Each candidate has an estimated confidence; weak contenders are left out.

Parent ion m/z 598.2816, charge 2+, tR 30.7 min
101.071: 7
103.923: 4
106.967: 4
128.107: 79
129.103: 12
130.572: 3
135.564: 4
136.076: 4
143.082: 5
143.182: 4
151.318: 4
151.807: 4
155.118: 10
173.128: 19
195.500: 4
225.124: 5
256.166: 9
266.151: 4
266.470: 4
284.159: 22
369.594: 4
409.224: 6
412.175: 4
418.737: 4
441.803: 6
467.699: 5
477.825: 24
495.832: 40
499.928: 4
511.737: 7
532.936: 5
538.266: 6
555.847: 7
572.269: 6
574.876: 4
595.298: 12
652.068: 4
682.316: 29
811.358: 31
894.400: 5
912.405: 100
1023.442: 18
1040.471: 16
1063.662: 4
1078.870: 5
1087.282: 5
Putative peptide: [+42.0106]-LQTESGEFSR
P(correct): 0.99
Cleavages seen: 6 of 9
Protein match: Myosin-2 (MYH2, Q9UKX2)
Identified fragments:
| m/z | ion |
|---|---|
| 912.405 | y8 |
| 128.107 | a1 |
| 811.358 | y7 |
| 682.316 | y6 |
| 284.159 | b2 |
| 1023.442 | y9-NH3 |
| 1040.471 | y9 |
| 256.166 | a2 |
| 511.737 | y9-H2O^2+ |
| 101.071 | imm. Q |
| 409.224 | y3 |
| 538.266 | y4 |
| 894.400 | y8-H2O |
| 266.151 | b2-H2O |

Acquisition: The sample was sourced from Homo sapiens. The protein sample was treated with trypsin for digestion. Fragmentation was done with HCD.